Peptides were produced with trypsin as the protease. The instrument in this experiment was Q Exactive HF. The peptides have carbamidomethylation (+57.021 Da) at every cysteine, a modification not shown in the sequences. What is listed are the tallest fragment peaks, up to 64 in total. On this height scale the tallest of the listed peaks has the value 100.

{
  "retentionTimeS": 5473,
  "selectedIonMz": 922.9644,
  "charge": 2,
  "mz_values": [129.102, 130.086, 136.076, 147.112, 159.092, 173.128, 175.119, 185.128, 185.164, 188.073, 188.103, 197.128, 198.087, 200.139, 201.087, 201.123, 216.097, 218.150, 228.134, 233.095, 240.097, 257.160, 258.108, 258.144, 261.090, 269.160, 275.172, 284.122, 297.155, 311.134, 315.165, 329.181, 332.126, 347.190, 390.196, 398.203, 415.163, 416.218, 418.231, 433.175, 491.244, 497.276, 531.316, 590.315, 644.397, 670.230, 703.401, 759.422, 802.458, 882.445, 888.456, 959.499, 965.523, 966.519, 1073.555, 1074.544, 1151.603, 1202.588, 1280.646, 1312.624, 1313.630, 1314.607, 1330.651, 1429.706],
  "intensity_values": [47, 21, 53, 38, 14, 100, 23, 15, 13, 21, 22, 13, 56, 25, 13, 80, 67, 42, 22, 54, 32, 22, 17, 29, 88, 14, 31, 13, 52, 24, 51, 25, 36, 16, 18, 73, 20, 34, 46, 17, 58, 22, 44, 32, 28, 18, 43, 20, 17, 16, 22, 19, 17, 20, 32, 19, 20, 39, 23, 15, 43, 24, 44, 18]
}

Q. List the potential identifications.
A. TVNTVQENAEDILAEAK
Assignment confidence: high, 99%
Other candidates: -

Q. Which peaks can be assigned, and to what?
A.
- y1-H2O, 129.102
- y1-NH3, 130.086
- y1, 147.112
- a2, 173.128
- int LA, 185.128
- int NT-CO, 188.103
- int NT-H2O, 198.087
- y2-H2O, 200.139
- int AE, 201.087
- b2, 201.123
- int NT, 216.097
- y2, 218.150
- int VQ, 228.134
- int QE-H2O, 240.097
- int QE, 258.108
- b3-H2O, 297.155
- b3, 315.165
- y3-H2O, 329.181
- y3, 347.190
- b4-H2O, 398.203
- b4, 416.218
- y4, 418.231
- b5-H2O, 497.276
- y5, 531.316
- y6, 644.397
- y7, 759.422
- y8, 888.456
- y9, 959.499
- y10, 1073.555
- y11, 1202.588
- y12-H2O, 1312.624
- y12-NH3, 1313.630
- b12, 1314.607
- y12, 1330.651
- y13, 1429.706

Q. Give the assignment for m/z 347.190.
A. m/z 347.190, ion y3, the last 3 residues (EAK), charge 1+.

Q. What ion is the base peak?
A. m/z 173.128 is a2: the first 2 residues (TV), charge 1+, minus CO.

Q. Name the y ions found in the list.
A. y1, y2, y3, y4, y5, y6, y7, y8, y9, y10, y11, y12 and y13.

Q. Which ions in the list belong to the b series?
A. b2, b3, b4 and b12.